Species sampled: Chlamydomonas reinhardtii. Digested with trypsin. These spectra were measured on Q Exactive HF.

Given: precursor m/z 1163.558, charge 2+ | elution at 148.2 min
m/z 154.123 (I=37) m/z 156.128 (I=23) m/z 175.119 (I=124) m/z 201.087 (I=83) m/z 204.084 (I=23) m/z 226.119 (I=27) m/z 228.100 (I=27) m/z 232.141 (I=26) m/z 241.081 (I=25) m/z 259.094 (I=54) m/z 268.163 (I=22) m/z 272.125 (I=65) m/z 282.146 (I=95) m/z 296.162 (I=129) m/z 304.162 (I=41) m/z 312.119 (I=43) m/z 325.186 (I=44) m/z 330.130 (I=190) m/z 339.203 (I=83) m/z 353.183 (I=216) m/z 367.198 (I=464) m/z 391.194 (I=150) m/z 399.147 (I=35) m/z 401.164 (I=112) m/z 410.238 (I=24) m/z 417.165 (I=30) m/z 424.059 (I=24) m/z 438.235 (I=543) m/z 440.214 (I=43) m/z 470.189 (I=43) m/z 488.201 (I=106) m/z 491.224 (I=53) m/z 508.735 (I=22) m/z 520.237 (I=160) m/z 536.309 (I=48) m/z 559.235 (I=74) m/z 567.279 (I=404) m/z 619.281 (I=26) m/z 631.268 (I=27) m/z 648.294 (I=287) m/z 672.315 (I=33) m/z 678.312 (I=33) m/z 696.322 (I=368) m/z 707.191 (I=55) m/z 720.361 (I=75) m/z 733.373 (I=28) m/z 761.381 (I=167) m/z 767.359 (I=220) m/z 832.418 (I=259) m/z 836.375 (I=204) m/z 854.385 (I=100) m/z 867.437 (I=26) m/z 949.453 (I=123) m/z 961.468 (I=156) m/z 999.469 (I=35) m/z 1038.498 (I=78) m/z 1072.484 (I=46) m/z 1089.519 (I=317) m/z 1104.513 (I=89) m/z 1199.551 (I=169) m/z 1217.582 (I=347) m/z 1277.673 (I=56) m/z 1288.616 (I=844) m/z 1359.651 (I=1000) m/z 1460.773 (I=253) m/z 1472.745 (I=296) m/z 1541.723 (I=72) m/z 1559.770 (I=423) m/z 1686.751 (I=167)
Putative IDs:
  (-17.03)-QALAAEEASLAAQQEALQESER | 99%
Modified residues: cyclisation to pyroglutamate on the N-terminus
Calculated monoisotopic mass: 2325.1084 Da
Matched intensity: 78%
Cleavages seen: 19 of 21
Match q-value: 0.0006
Protein: Uncharacterized protein (CHLRE_17g734350v5, A0A2K3CR91)
Position in protein: 1135-1156
Taxon: Chlamydomonas reinhardtii
Precursor neutral mass: 2325.101 Da
Stretches of unproven order: Q1-L3
Peak identities: 175.119 (y1); 201.087 (int. AE); 241.081 (int. EE-H2O); 259.094 (int. EE); 268.163 (a3); 272.125 (int. AAE); 296.162 (b3); 304.162 (y2); 312.119 (int. AEE-H2O); 330.130 (int. AEE); 339.203 (a4); 367.198 (b4); 391.194 (y3); 401.164 (int. AAEE); 410.238 (a5); 417.165 (int. EEAS); 438.235 (b5); 520.237 (y4); 567.279 (b6); 631.268 (y5-NH3); 648.294 (y5); 678.312 (b7-H2O); 696.322 (b7); 761.381 (y6); 767.359 (b8); 832.418 (y7); 836.375 (b9-H2O); 854.385 (b9); 961.468 (y8); 1072.484 (y9-NH3); 1089.519 (y9); 1217.582 (y10); 1288.616 (y11); 1359.651 (y12); 1472.745 (y13); 1559.770 (y14)